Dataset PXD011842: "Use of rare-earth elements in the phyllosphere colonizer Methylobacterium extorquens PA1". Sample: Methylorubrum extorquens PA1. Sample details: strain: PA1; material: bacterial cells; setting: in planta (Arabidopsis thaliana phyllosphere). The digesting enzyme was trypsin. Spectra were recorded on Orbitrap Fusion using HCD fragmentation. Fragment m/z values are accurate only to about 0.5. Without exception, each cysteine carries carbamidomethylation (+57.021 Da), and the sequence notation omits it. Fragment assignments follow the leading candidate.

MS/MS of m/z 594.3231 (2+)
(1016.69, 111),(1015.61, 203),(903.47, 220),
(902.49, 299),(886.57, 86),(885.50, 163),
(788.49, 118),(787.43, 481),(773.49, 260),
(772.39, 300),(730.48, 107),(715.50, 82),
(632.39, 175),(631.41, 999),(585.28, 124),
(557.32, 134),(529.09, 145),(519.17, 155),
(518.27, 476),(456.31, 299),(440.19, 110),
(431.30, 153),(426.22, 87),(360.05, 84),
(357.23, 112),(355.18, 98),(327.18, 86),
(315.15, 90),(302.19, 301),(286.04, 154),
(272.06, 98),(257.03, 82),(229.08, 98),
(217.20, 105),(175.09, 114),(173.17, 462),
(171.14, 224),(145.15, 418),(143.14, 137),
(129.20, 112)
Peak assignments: 175.09 y1 | 431.30 y4 | 518.27 y5 | 631.41 y6 | 730.48 y7 | 787.43 y8 | 902.49 y9 | 1015.61 y10 | 173.17 b2 | 557.32 b6 | 885.50 b10 | 440.19 b5-H2O | 145.15 a2 | 585.28 parent-H2O 2+ | 519.17 y5 iso1 | 632.39 y6 iso1 | 788.49 y8 iso1 | 886.57 b10 iso1 | 903.47 y9 iso1 | 1016.69 y10 iso1
Proposed peptide: TALDGVISAGQR - firm
PTMs: none; Formula: C49H86N16O18; Monoisotopic mass: 1186.6306 Da; Intensity explained: 63%; Cleavages seen: 9 of 11; Protein: Methyl-accepting chemotaxis protein (KEC54_15885, A0A2N9AQD0); Species: Methylorubrum extorquens; Precursor neutral mass: 1186.632 Da